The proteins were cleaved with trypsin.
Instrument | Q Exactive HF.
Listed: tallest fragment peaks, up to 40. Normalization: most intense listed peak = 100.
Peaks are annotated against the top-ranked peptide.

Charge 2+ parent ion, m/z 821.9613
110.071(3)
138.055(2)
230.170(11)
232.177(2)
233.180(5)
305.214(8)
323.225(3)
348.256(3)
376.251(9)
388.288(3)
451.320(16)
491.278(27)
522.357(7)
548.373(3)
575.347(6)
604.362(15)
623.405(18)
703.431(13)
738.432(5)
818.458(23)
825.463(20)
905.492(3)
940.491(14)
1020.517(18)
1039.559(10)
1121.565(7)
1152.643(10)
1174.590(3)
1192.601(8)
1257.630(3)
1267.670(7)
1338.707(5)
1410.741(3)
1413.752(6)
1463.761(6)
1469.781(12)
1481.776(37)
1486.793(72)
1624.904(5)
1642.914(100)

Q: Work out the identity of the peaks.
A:
precursor 1642.914
b2 491.278
b5 818.458
y5 825.463
b7 1020.517
y3 623.405
y1 451.320
b3 604.362
y6 940.491
b4 703.431
y8 1152.643
y7 1039.559
b1 376.251
intact tag 305.214
b9 1192.601
y2 522.357
b8 1121.565
y9 1267.670
y4 738.432
a1 348.256
b6 905.492
b9-H2O 1174.590

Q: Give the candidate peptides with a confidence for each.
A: (tmtpro)-ADIVDSDTAK(tmtpro)
Estimated confidence: secure, 99%

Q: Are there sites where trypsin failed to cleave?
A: The peptide contains none.

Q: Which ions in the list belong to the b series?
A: b1, b2, b3, b4, b5, b6, b7, b8 and b9.

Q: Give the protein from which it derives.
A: Bridge-like lipid transfer protein family member 1 (Bltp1, F1LVK0), residues 2480 to 2489 (other genes whose proteins hold it: 1).

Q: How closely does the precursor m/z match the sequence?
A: The error is +0.6 ppm relative to the theoretical m/z of 821.9608.